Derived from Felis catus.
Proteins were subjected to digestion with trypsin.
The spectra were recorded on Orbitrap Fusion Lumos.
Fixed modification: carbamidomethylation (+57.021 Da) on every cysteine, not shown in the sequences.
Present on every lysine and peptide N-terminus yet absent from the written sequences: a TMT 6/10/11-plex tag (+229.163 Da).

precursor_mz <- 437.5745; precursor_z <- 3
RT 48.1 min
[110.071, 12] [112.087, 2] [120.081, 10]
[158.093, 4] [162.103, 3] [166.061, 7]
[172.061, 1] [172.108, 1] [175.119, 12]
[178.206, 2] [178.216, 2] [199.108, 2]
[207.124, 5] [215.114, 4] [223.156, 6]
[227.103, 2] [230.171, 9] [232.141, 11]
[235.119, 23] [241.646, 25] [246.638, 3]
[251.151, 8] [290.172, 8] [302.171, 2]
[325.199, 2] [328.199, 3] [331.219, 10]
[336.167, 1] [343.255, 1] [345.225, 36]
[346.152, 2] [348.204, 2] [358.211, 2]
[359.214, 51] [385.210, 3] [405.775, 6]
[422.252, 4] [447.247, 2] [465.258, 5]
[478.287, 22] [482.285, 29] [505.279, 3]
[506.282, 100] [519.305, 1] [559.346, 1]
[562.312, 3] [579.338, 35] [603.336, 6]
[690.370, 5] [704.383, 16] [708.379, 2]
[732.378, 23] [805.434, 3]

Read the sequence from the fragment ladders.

Neutral precursor mass: 1309.702 Da, from m/z 437.5745 at charge 3+.

y ions: C-terminus first, starting mass water plus a proton (19.018):
y1 175.119: +156.101 = R
y2 232.141: +57.022 = G
y3 345.225: +113.084 = L/I
y4 482.285: +137.060 = H
y5 579.338: +97.053 = P
y6 708.379: +129.041 = E
y7 805.434: +97.055 = P
What is left from the last y ion to MH+: 505.27 = perhaps E + F, after taking off the terminal +229.16 (order unknown)

b series, reading in from the N-terminus, initial value a proton (1.007):
b1 359.214: +358.207 = E with the terminal +229.16
b2 506.282: +147.068 = F
b3 603.336: +97.054 = P
b4 732.378: +129.042 = E

This spectrum was matched to EFPEPHLGR, which has a computed mass of 1309.698 Da. The mass differences alone cannot distinguish L from I.

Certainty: 99%
Labelled peaks:
b2: 506.282
b1: 359.214
y3: 345.225
y5: 579.338
y4: 482.285
y4^2: 241.646
internal PH: 235.119
b4: 732.378
a2: 478.287
a4: 704.383
immonium H: 110.071
y1: 175.119
y2: 232.141
a1: 331.219
immonium F: 120.081
intact tag: 230.171
internal HL: 251.151
y5^2: 290.172
b3: 603.336
internal HL-CO: 223.156
y4-NH3: 465.258
y6-H2O: 690.370
internal PH-CO: 207.124
y1-NH3: 158.093
y2-NH3: 215.114
y7: 805.434
y3-NH3: 328.199
y5-NH3: 562.312
internal PHL: 348.204
immonium R-NH3: 112.087
internal PE-CO: 199.108
internal PE: 227.103
y6: 708.379